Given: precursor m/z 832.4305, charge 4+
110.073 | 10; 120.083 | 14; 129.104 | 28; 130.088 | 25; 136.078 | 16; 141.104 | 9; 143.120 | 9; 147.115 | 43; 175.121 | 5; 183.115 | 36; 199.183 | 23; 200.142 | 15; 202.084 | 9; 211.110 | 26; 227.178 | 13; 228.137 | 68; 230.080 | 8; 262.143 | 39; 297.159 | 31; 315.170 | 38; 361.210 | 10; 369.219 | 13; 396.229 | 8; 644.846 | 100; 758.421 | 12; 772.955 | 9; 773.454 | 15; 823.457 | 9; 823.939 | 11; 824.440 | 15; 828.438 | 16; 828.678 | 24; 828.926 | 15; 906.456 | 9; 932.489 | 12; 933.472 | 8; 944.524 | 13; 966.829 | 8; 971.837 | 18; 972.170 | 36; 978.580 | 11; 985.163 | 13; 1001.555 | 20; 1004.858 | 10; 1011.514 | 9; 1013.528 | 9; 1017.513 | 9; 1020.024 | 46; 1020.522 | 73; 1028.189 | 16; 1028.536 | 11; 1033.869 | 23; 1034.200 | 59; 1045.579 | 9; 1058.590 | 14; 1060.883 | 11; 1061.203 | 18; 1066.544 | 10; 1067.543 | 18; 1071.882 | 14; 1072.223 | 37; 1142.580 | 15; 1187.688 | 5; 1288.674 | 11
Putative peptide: LNSVGNDLSRKMAFFSRDFRLGFGSYVDK (confidence 0.90)
Modified residues: none
Calculated mass: 3325.6666 Da
Matched intensity: 64%
Backbone bonds with an ion: 8 of 28
Source protein: Integrin beta-8 (ITGB8, P26012)
Position in protein: 166-194
Measured neutral mass: 3325.693 Da
Order not shown by the fragments: G5-D18, F19-Y26
Ion assignments:
m/z 120.083: immonium F
m/z 129.104: y1-H2O
m/z 130.088: y1-NH3
m/z 136.078: immonium Y
m/z 147.115: y1
m/z 200.142: a2
m/z 202.084: int NS
m/z 211.110: b2-NH3
m/z 228.137: b2
m/z 230.080: int ND
m/z 262.143: y2
m/z 297.159: b3-H2O
m/z 315.170: b3
m/z 361.210: y3
m/z 396.229: b4-H2O
m/z 644.846: y11++
m/z 971.837: y25+++
m/z 972.170: y25+++ iso1
m/z 1004.858: y26+++
m/z 1011.514: b18-NH3++
m/z 1020.024: b18++
m/z 1020.522: b18++ iso1
m/z 1033.869: y27+++
m/z 1034.200: y27+++ iso1
m/z 1060.883: b28+++
m/z 1071.882: y28+++
m/z 1072.223: y28+++ iso1
m/z 1288.674: y11

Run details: The sample derives from Homo sapiens. The proteins had been digested by trypsin. Spectra were acquired by HCD fragmentation.